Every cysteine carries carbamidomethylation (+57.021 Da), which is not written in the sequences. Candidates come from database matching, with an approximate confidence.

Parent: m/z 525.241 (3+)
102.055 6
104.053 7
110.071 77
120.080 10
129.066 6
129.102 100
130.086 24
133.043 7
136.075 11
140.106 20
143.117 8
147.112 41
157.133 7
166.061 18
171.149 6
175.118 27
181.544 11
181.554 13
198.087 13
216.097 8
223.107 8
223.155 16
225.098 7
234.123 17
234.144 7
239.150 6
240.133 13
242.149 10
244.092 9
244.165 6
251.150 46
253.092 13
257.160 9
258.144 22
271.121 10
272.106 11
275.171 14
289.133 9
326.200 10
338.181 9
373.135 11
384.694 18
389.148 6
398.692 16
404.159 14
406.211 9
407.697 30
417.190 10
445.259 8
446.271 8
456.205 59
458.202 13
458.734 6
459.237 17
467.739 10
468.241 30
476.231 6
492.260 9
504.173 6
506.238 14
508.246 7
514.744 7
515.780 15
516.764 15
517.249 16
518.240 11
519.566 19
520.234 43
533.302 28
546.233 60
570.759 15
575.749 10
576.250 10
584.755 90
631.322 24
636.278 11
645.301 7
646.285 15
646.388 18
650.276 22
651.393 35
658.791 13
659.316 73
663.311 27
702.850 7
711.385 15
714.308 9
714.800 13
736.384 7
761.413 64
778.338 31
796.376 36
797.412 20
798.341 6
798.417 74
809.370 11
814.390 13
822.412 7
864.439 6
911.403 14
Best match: RMEELHN[Deamidated]QEMQK (very strong)
Matched intensity: 55% | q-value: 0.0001 | Source protein: Splicing factor, proline- and glutamine-rich (SFPQ, P23246) | Species: Homo sapiens
Assigned peaks:
102.055 → imm(E)
104.053 → imm(M)
110.071 → imm(H)
129.102 → y(1)-H2O+
130.086 → y(1)-NH3+
147.112 → y(1)+
216.097 → int N[Deamidated]Q-CO
223.155 → int LH-CO
225.098 → int HN[Deamidated]-CO
244.092 → int N[Deamidated]Q
251.150 → int LH
253.092 → int HN[Deamidated]
257.160 → y(2)-H2O+
258.144 → y(2)-NH3+
271.121 → b(2)-NH3+
275.171 → y(2)+
373.135 → int N[Deamidated]QE
389.148 → int QEM
398.692 → b(6)++
406.211 → y(3)+
417.190 → b(3)+
456.205 → b(7)++
458.202 → y(7)++
504.173 → int N[Deamidated]QEM
514.744 → y(8)++
518.240 → a(4)+
519.566 → p-NH3+++
520.234 → b(8)++
546.233 → b(4)+
575.749 → b(9)-H2O++
576.250 → b(9)-H2O++ M+1
584.755 → b(9)++
631.322 → a(5)+
645.301 → y(5)-H2O+
646.285 → y(5)-NH3+
650.276 → b(10)++
659.316 → b(5)+
663.311 → y(5)+
714.308 → b(11)++
778.338 → y(6)+
796.376 → b(6)+
911.403 → b(7)+

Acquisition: The study covers Escherichia coli and Homo sapiens. Conditions of this sample: strain: A549; material: cells; treatment: 4% formaldehyde fixation; dose: 1 mM labeling reagent; time: 30 min labeling; medium: Ham's F-12K with 10% FBS. Digested with trypsin. Acquisition details: instrument Orbitrap Eclipse, fragmentation HCD.